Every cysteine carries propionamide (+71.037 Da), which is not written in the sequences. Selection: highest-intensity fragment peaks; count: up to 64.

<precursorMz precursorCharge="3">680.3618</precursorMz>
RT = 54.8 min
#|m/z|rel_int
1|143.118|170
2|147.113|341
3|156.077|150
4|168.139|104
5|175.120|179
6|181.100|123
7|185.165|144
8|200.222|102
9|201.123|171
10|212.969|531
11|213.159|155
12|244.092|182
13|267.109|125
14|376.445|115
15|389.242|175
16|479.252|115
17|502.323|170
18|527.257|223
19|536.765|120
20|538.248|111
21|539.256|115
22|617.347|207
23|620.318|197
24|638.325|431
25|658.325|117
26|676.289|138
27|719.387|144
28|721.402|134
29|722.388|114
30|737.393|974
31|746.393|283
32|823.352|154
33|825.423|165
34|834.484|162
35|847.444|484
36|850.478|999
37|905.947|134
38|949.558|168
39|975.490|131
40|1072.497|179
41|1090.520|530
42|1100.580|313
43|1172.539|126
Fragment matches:
147.113 → y1
389.242 → y3
502.323 → y4
617.347 → y5
746.393 → y6
847.444 → y7
975.490 → y8
1090.520 → y9
539.256 → b6
638.325 → b7
737.393 → b8
850.478 → b9
949.558 → b10
479.252 → y8-H2O 2+
1072.497 → y9-H2O
536.765 → y9-H2O 2+
620.318 → b7-H2O
719.387 → b8-H2O
185.165 → VL-CO internal
201.123 → TV internal
213.159 → VL internal
244.092 → DQ internal
Candidate sequences:
1. AATGHTVVLVDQTEDILEK (confident, 99%)
Mods: none | Molecular formula: C88H147N23O32 | Theoretical neutral mass: 2038.0582 Da | Error: +2.6 ppm | Precursor neutral mass: 2038.064 Da

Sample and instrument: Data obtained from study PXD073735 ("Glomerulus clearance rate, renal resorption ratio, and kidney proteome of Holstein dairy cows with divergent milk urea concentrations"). The sample material stems from Bos taurus. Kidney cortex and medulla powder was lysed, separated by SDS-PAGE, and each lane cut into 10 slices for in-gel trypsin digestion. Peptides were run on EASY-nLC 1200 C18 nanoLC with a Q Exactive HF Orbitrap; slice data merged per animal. Experimental condition: strain: German Holstein; material: kidney cortex and medulla; medium: total mixed ration, 15% crude protein. Digest: trypsin. The measurements were made on Q Exactive HF.